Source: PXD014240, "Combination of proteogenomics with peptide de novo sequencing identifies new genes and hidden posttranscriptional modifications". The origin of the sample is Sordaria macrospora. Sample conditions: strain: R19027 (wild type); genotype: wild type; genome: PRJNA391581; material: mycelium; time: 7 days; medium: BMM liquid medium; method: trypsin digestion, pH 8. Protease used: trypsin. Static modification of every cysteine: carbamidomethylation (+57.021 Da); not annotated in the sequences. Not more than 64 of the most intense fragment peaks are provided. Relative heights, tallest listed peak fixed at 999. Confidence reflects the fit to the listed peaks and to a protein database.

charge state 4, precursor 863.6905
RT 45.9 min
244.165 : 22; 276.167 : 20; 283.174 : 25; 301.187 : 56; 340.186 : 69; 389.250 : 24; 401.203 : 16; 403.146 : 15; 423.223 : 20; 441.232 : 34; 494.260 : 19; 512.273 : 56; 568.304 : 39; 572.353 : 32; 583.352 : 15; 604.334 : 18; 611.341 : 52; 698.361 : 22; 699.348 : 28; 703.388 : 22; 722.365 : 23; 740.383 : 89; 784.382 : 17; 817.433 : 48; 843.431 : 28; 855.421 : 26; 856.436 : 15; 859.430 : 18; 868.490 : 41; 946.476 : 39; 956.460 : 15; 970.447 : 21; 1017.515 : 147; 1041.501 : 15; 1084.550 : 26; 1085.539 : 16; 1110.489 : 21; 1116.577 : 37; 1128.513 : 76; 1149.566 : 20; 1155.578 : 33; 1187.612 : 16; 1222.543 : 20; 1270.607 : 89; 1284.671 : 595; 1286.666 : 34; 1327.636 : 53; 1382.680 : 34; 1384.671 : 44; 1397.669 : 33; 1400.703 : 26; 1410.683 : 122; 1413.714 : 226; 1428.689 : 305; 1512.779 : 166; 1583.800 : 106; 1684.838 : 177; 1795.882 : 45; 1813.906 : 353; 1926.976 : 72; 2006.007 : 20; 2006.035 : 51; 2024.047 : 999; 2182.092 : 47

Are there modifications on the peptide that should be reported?
No reportable modification.

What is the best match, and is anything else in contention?
KTAPGKDAVTDADGTPIETAVEPAVAENMATRPK [99%]

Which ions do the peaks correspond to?
y2 244.165
y5 572.353
y6 703.388
y7 817.433
y8 946.476
y9 1017.515
y10 1116.577
y11 1187.612
y12 1284.671
y13 1413.714
y14 1512.779
y15 1583.800
y16 1684.838
y17 1813.906
y18 1926.976
y19 2024.047
y21 2182.092
b3 301.187
b6 583.352
b9 868.490
b11 1084.550
b12 1155.578
b13 1270.607
b14 1327.636
b15 1428.689
y13-18(2+) 698.361
y17-18 1795.882
y19-18 2006.035
b3-18 283.174
b15-18 1410.683
a15 1400.703
precursor-17(4+) 859.430
internal PIE 340.186
internal ETAV 401.203
internal TDAD 403.146
internal TPIE 441.232
internal PIETA 512.273
internal PGKDAV 568.304
internal PIETAV 611.341